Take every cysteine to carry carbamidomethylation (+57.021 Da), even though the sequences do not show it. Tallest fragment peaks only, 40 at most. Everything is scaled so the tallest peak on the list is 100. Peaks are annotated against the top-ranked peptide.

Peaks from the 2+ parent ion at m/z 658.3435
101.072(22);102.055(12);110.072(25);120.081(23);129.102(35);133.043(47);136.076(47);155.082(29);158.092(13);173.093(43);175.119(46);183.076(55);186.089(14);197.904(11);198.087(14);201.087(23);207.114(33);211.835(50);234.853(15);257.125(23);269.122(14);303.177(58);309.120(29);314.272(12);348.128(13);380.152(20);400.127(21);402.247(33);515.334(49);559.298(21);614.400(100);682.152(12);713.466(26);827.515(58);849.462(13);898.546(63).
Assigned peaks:
102.055	a1
133.043	immonium C(cam)
158.092	y1-17
173.093	a2
175.119	y1
183.076	b2-18
186.089	int. AN
201.087	b2
303.177	y3
400.127	b4-18
402.247	y4
515.334	y5
614.400	y6
713.466	y7
827.515	y8
898.546	y9
Candidate: EAGCANVVLVGAR
P(correct): 99%
Molecular formula: C54H94N18O18S
Matched intensity: 59%
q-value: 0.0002
Protein match: Molybdopterin-guanine dinucleotide biosynthesis protein (mobB2, Q0KEG4)
Measured neutral mass: 1314.672 Da

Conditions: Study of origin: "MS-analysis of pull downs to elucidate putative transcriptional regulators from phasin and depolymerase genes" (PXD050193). The sample was taken from Cupriavidus necator H16. Experimental condition: strain: Re2058/pCB113 (derived from H16); material: promoter pull-down eluate from crude protein extract; medium: mineral salts medium with canola oil and urea; treatment: promoter DNA pull-down. The proteins underwent trypsin digestion. Acquired on Q Exactive HF. Where isotope peaks gave a fragment's charge, it was converted to its singly charged m/z.